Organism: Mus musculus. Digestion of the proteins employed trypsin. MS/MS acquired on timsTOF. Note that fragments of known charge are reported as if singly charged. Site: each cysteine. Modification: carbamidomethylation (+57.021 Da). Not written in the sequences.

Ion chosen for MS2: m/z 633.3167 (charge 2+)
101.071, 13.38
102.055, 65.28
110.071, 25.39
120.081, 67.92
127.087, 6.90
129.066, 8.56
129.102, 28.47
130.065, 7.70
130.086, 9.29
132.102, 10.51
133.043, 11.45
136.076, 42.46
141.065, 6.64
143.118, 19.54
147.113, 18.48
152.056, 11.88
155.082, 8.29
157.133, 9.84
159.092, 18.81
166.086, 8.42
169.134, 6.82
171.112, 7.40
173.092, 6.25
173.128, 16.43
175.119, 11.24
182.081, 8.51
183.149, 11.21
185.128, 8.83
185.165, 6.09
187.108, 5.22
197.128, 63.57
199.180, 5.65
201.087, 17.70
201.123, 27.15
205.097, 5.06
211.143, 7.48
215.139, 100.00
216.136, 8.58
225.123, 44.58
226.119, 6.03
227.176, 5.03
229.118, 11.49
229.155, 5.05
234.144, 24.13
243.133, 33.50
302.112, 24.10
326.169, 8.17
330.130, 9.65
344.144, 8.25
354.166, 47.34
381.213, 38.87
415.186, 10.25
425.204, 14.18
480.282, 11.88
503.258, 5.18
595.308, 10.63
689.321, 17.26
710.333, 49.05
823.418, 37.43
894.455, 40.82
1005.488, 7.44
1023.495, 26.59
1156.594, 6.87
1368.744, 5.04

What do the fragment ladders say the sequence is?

Precursor m/z = 633.3167, charge = 2+, neutral mass = 1264.619 Da.

The y series is read from the C-terminus and starts from water plus a proton (19.018):
y1 147.113: +128.095 = K
y2 234.144: +87.031 = S
y3 381.213: +147.069 = F
y4 480.282: +99.069 = V
y5 595.308: +115.026 = D
y6 710.333: +115.025 = D
y7 823.418: +113.085 = L/I
y8 894.455: +71.037 = A
y9 1023.495: +129.040 = E
From: last y ion; to: whole peptide (MH+); difference: 242.13 = possibly E + L/I, or K + N (order not shown)

The steps fix (242.13 Da)EALDDVFSK, where a mass stands for residues that they leave open. I and L are not distinguished.

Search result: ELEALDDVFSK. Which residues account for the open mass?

Gap 242.13 -> EL (242.127)
Calculated mass 1264.619 Da; observed 1264.619 Da.

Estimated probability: 99%
Marked peaks: a1 at 102.055, immonium F at 120.081, y1-H2O at 129.102, y1-NH3 at 130.086, y1 at 147.113, int AL-CO at 157.133, int EA-CO at 173.092, int AL at 185.128, int EA at 201.087, int LD-CO at 201.123, a2 at 215.139, y2-H2O at 216.136, b2-H2O at 225.123, int LD at 229.118, y2 at 234.144, b2 at 243.133, int DDV at 330.130, int LDD at 344.144, b3-H2O at 354.166, y3 at 381.213, b4-H2O at 425.204, y4 at 480.282, y5 at 595.308, y6 at 710.333, y7 at 823.418, y8 at 894.455, y9-H2O at 1005.488, y9 at 1023.495